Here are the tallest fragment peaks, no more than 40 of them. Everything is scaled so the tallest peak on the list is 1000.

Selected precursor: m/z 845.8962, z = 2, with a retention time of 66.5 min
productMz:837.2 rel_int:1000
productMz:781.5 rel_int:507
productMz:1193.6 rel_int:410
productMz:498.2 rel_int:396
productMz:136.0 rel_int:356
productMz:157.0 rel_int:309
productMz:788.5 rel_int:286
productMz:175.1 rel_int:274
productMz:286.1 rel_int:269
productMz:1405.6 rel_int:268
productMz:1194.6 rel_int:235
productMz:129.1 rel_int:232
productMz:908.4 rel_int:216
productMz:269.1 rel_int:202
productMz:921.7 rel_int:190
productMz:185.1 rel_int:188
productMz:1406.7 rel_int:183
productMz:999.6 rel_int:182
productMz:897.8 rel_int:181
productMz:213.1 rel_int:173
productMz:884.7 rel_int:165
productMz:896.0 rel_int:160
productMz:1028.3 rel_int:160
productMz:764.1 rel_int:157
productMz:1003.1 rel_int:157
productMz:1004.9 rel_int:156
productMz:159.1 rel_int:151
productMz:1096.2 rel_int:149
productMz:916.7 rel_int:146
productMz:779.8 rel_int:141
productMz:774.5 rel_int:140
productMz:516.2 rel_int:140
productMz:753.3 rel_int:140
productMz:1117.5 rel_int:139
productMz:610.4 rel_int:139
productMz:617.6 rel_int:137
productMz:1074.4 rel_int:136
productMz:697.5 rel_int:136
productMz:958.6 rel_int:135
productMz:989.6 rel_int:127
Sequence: ERPDWEETLSAMAR, probability 90%
Molecular formula: C71H111N21O25S; Explained intensity: 47%; Bonds covered: 4 of 13; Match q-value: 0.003; Residues whose order the peaks leave open: P3-D4, W5-A13
Ions assigned:
ion	m/z
y1-H2O+	157.0
immonium W	159.1
y1+	175.1
b2-NH3+	269.1
b2+	286.1
b4+	498.2
y13++	781.5
precursor-H2O++	837.2
y10+	1193.6
y10+ isotope	1194.6
y12+	1405.6
y12+ isotope	1406.7

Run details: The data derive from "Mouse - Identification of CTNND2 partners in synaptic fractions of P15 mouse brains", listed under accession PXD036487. The analysed material came from Mus musculus. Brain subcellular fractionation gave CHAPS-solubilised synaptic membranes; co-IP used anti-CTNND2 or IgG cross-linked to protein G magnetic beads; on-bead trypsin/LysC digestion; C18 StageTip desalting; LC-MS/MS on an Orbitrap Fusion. Proteolysis: trypsin. Note that the data were acquired on Orbitrap Fusion with HCD fragmentation. The fragment scans are low resolution (about ±0.5 m/z).